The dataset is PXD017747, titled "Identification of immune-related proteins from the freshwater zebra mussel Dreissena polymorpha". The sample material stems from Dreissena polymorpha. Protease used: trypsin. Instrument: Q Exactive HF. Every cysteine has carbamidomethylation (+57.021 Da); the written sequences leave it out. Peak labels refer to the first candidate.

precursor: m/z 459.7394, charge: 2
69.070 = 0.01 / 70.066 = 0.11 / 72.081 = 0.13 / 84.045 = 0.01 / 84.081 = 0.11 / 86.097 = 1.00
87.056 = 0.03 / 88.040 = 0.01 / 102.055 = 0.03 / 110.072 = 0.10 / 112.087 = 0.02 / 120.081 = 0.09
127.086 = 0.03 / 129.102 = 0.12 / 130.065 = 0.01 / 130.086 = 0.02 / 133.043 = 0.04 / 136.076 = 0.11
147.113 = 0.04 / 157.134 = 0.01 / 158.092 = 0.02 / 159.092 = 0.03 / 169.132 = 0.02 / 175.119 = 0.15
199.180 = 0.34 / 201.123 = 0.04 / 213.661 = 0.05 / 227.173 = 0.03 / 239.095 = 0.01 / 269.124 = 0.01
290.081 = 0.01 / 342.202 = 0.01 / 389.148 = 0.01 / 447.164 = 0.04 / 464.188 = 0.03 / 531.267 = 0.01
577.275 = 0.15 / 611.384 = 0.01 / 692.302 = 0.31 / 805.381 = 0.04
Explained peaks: 175.119 = y1, 464.188 = y3, 577.275 = y4, 692.302 = y5, 805.381 = y6, 227.173 = b2, 342.202 = b3, 158.092 = y1-NH3, 447.164 = y3-NH3, 199.180 = a2, 290.081 = internal CE, 389.148 = internal DLC, 84.045 = E-H2O immonium, 86.097 = L/I immonium, 88.040 = D immonium, 102.055 = E immonium, 112.087 = R-NH3 immonium, 133.043 = C(cam) immonium
Possible identities: {"LIDLCER": "99%"}
Mods: only the fixed ones; Molecular formula: C38H67N11O13S; Precursor mass error: +0.2 ppm; Cleavages seen: 5 of 6; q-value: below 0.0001; Order not shown by the fragments: C5-E6